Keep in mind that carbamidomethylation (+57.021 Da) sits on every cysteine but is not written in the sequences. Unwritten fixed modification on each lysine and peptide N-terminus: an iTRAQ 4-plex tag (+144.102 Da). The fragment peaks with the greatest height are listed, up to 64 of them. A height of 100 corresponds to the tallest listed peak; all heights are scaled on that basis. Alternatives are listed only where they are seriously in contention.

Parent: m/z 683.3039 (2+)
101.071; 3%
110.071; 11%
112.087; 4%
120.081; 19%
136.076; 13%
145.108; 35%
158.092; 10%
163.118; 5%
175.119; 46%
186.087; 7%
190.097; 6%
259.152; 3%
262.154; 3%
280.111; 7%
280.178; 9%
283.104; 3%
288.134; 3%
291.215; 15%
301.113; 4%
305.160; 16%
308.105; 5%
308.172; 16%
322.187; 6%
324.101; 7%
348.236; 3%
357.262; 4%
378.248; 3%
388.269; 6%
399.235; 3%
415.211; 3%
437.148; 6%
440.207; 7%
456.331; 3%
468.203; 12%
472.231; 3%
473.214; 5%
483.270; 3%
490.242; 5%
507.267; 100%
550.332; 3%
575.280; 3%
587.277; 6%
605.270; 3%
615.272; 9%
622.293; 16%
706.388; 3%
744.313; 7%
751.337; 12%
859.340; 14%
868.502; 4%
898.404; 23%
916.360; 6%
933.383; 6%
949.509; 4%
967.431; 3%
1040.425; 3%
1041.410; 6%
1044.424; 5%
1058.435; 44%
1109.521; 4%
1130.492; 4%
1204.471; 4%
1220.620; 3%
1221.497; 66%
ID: YCFEDGQFR - near certain
Mods: only the fixed ones; Chemical formula: C58[13C]3H84N15[15N]O18S; Calculated mass: 1364.5941 Da; Share of listed intensity explained: 71%; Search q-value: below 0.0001; Protein match: Izumo sperm-egg fusion protein 2 (Izumo2, Q9DA16); Residues the ladder does not order: none
Interpreted peaks: 175.119 y1, 322.187 y2, 507.267 y4, 622.293 y5, 751.337 y6, 898.404 y7, 1058.435 y8, 308.172 b1, 468.203 b2, 615.272 b3, 744.313 b4, 859.340 b5, 916.360 b6, 1044.424 b7, 158.092 y1-NH3, 305.160 y2-NH3, 490.242 y4-NH3, 605.270 y5-NH3, 1040.425 y8-H2O, 1041.410 y8-NH3, 280.178 a1, 440.207 a2, 587.277 a3, 186.087 internal GQ, 280.111 internal CF-CO, 301.113 internal DGQ, 308.105 internal CF, 437.148 internal CFE, 101.071 immonium Q, 112.087 immonium R-NH3, 120.081 immonium F, 136.076 immonium Y, 145.108 cleaved tag

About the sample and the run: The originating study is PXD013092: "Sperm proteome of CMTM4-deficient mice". Organism of origin: Mus musculus. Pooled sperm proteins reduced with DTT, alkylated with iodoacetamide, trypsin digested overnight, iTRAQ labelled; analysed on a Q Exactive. Sample details: material: sperm; itraq mix: Cmtm4 knockout and wild type. Peptides were produced with trypsin as the protease. The mass spectrometer was Q Exactive.